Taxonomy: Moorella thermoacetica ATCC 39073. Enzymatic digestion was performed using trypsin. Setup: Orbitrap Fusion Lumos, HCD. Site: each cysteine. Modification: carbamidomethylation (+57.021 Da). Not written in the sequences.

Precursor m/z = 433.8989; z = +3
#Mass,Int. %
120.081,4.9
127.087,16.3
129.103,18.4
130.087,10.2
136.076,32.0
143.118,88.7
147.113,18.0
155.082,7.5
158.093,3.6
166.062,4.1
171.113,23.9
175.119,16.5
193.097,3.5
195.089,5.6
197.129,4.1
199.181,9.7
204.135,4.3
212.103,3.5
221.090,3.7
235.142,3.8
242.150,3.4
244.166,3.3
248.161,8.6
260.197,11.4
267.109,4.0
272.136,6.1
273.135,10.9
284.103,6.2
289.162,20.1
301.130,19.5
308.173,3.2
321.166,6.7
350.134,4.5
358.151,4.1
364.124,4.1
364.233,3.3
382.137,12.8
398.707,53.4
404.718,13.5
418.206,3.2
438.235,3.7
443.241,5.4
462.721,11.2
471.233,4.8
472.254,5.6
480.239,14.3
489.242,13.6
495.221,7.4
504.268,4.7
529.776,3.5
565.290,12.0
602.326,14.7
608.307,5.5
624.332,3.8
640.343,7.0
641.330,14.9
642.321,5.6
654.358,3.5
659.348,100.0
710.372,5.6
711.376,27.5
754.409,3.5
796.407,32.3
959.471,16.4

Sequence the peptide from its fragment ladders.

Precursor (3+) at m/z 433.8989: neutral mass 1298.675 Da.

y series, read from the C-terminus, beginning at water plus a proton (19.018):
y1 175.119: +156.101 = R
y2 289.162: +114.043 = N
y3 418.206: +129.044 = E
y4 489.242: +71.036 = A
y5 602.326: +113.084 = L/I
y6 659.348: +57.022 = G
y7 796.407: +137.059 = H
y8 959.471: +163.064 = Y
What is left from the last y ion to MH+: 340.21 = a gap that this step does not resolve

The b-ion series, read from the N-terminus, with a start of 1.007 (one proton):
b2 171.113: +170.106 = a gap that could be A + V, or G + L/I
b3 242.150: +71.037 = A

From b 242.150, y 959.471 and the neutral mass: 99.07 = V

So far the sequence reads <gap 170.106>AVYHGLAENR, with masses in place of the unread parts. Read L as L or I.

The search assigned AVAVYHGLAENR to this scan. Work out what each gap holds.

Gap 170.106 -> AV (170.106)
The peptide's calculated mass is 1298.673 Da.

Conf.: high, 99%
Ion assignments:
  659.348 y6
  143.118 a2
  398.707 y7++
  796.407 y7
  136.076 Imm-Y
  171.113 b2
  289.162 y2
  301.130 int(YH)
  175.119 y1
  959.471 y8
  602.326 y5
  480.239 y8++
  489.242 y4
  565.290 y10++
  273.135 int(YH-CO)
  272.136 y2-NH3
  642.321 y6-NH3
  195.089 int(HG)
  471.233 y4-H2O
  358.151 int(YHG)
  158.093 y1-NH3
  529.776 y9++
  242.150 b3
  308.173 int(HGL)
  418.206 y3